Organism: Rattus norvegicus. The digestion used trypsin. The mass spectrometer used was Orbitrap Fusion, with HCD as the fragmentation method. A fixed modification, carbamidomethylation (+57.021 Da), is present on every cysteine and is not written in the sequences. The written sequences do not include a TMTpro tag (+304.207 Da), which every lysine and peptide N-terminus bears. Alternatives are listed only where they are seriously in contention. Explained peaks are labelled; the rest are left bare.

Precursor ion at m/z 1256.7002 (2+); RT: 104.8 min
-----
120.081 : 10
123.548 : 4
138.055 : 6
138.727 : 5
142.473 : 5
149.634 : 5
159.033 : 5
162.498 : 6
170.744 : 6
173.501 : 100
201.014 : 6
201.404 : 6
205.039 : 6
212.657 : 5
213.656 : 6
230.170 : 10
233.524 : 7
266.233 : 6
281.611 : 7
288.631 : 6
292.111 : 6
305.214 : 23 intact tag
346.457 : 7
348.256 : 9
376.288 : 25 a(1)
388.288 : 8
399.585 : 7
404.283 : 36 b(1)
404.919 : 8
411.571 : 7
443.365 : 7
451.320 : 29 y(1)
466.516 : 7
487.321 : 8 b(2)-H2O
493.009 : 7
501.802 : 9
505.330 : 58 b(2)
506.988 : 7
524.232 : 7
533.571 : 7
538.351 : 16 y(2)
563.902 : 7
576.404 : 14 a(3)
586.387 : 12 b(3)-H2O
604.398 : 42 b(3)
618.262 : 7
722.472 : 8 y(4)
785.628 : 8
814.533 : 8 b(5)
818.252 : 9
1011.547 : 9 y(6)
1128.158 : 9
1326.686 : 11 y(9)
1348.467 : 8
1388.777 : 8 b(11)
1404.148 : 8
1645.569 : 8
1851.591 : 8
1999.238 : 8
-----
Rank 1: VTVPLMGAISDLCEALSK
Chance of being right: 99%
Formula: C98[13C]14H192N22[15N]4O33S2; Calculated monoisotopic mass: 2511.3938 Da; Precursor mass error: -3.1 ppm; Intensity explained: 44%; Bonds covered: 10 of 17; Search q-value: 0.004; Protein: Ubiquitin carboxyl-terminal hydrolase 4 (Usp4, B2GUZ1); Protein positions: 507-524; Observed mass: 2511.386 Da; Order not shown by the fragments: P4-L5, M6-I9, S10-D11, C13-E14, A15-L16